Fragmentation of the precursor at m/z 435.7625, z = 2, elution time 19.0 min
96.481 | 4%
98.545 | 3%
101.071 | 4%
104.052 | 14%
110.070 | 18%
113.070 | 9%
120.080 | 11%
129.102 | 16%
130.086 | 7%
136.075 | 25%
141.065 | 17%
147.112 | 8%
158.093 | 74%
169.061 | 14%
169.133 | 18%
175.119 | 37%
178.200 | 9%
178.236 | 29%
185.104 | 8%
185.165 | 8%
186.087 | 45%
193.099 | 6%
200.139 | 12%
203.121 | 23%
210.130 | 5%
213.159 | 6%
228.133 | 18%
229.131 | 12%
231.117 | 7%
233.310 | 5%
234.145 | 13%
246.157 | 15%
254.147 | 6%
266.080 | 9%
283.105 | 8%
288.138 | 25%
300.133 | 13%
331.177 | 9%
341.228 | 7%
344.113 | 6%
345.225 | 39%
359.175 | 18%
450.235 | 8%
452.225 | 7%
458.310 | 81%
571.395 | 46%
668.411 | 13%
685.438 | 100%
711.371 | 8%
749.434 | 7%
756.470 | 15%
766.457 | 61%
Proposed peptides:
  NANILVAR - 0.99
Error: +2.5 ppm | Share of listed intensity explained: 56% | Bond coverage: 7 of 7 | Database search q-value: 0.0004 | Measured neutral mass: 869.510 Da
Fragment assignments: 158.09 is a2; 169.06 is b2-NH3; 175.12 is y1; 185.17 is int LV-CO; 186.09 is b2; 200.14 is int NI-CO; 213.16 is int LV; 228.13 is int NI; 229.13 is y2-NH3; 246.16 is y2; 283.11 is b3-NH3; 300.13 is b3; 345.23 is y3; 458.31 is y4; 571.40 is y5; 668.41 is y6-NH3; 685.44 is y6; 756.47 is y7

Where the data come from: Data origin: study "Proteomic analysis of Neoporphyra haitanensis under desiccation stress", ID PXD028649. The biological material was derived from Pyropia haitanensis. The proteins underwent trypsin digestion. MS/MS on Orbitrap Fusion Lumos, fragmentation by HCD.